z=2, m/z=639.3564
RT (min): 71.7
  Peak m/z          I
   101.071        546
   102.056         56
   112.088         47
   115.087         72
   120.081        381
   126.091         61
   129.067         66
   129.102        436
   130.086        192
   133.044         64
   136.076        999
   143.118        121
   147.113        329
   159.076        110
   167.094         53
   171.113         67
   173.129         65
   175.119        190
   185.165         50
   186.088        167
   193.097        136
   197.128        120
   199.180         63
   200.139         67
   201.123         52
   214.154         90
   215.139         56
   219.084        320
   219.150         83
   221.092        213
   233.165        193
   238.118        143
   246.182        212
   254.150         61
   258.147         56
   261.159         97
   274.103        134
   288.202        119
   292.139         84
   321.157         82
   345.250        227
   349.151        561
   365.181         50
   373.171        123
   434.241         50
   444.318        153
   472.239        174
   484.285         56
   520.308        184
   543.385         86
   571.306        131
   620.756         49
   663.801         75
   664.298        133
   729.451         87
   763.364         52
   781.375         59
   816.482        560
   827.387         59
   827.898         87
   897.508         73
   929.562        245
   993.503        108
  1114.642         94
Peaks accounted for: 101.071 imm Q; 129.102 y1-H2O; 130.086 y1-NH3; 136.076 imm Y; 147.113 y1; 173.129 internal-IS-CO; 186.088 internal-GQ; 193.097 a2; 201.123 internal-IS; 221.092 b2; 246.182 y2; 274.103 internal-SE(+57.02); 321.157 a3; 345.250 y3; 349.151 b3; 373.171 internal-SE(+57.02)V; 444.318 y4; 472.239 internal-SE(+57.02)VV; 520.308 y9-H2O²⁺; 543.385 y5; 729.451 y6; 816.482 y7; 929.562 y8; 1114.642 y10
Best candidate: YGQISE(+57.02)VVVVK
ID confidence: 0.90
Mods: carbamidomethylation on E6
Molecular formula: C58H96N14O18
Theoretical neutral mass: 1276.7027 Da
Precursor mass error: -3.5 ppm
Explained intensity: 61%
Source protein: Cold-inducible RNA-binding protein (CIRBP, Q14011)
Location: 29-39
Taxon: Homo sapiens
Order not fixed by the main ion series: none

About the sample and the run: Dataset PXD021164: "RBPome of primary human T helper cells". Sample: Homo sapiens. Recorded for this sample: material: CD4+ T helper cells (TH0 culture); treatment: UV crosslinking; extract: oligo-dT RNA interactome capture eluate, RNase treated. The sample was digested using trypsin. Fragmentation: HCD; instrument: Q Exactive HF.